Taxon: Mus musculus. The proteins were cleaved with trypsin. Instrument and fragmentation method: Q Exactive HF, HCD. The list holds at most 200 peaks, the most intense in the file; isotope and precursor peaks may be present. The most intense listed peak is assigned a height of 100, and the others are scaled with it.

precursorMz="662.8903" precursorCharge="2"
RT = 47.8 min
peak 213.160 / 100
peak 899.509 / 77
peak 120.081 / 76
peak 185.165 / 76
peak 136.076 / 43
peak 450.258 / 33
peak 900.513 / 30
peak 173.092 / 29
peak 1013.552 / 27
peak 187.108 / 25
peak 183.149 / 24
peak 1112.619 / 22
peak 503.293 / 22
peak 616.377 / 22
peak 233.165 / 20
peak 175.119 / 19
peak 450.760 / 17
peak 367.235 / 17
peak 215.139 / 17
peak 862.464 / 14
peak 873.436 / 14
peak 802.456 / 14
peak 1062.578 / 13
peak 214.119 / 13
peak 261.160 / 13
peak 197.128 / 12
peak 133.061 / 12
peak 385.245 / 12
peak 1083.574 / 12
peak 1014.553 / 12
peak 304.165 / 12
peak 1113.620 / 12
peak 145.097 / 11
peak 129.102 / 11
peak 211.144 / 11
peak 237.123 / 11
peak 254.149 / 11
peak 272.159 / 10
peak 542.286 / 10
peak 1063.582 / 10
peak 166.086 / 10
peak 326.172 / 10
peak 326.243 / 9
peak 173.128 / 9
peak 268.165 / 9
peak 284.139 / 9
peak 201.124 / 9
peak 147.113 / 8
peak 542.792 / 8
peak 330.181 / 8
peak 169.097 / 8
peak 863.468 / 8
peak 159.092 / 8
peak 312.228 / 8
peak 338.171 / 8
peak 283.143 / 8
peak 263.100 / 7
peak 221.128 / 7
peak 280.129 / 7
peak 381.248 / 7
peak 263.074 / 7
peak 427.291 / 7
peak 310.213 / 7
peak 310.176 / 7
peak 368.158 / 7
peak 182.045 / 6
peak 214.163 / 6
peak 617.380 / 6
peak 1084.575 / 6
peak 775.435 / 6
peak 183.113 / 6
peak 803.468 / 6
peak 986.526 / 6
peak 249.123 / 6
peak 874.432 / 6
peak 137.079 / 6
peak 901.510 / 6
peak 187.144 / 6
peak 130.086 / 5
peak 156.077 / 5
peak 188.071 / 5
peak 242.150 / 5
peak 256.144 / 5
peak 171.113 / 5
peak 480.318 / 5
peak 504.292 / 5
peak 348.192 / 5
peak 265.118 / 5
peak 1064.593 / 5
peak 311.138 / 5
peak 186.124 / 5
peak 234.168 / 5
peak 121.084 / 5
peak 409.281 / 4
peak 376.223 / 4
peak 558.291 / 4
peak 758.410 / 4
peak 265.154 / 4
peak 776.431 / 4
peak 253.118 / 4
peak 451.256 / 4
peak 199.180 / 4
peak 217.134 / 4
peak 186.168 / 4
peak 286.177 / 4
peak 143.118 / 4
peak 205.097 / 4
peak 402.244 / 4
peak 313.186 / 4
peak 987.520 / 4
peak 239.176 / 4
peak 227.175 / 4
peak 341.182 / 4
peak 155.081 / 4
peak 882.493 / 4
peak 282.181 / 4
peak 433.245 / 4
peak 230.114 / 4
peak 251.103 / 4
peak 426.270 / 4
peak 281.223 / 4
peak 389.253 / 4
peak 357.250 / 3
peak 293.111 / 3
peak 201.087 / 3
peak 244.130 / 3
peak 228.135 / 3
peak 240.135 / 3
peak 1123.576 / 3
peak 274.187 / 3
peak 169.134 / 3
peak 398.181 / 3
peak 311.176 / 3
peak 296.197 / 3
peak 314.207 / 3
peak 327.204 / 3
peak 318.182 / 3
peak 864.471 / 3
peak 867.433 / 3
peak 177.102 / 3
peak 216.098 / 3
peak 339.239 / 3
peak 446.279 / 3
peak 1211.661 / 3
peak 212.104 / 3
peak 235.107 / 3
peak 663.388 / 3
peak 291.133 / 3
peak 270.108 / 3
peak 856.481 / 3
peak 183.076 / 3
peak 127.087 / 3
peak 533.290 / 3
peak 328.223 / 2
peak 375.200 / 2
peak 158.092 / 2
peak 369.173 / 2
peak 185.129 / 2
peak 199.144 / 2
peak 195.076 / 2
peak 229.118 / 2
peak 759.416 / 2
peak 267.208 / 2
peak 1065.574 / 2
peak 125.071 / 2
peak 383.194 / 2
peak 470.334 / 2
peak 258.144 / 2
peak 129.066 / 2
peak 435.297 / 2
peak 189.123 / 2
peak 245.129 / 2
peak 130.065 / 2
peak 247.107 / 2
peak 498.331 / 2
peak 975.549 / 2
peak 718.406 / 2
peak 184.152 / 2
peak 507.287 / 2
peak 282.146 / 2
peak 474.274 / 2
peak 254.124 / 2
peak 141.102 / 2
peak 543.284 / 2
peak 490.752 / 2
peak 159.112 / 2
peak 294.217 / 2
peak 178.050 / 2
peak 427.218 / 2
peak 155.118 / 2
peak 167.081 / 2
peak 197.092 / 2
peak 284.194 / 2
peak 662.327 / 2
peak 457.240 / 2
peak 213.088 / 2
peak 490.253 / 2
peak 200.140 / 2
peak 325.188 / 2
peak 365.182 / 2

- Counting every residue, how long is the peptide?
  11 amino acid residues.

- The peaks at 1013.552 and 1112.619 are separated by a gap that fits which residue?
  The separation is 99.067, consistent with valine (V) at residue mass 99.068.

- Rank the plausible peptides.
  LVVNPWLTQVR (almost certain)

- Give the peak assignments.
  158.092 y1-NH3, 159.092 imm(W), 175.119 y1, 185.165 a2, 186.168 a2 isotope, 213.160 b2, 214.163 b2 isotope, 274.187 y2, 294.217 b3-H2O, 312.228 b3, 313.186 internal-VVN, 398.181 internal-NPW, 402.244 y3, 426.270 b4, 450.258 y7²⁺, 450.760 y7²⁺ isotope, 503.293 y4, 504.292 y4 isotope, 616.377 y5, 617.380 y5 isotope, 802.456 y6, 899.509 y7, 900.513 y7 isotope, 901.510 y7 2nd isotope, 1013.552 y8, 1014.553 y8 isotope, 1112.619 y9, 1113.620 y9 isotope

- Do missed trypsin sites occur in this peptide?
  Missed sites: 0.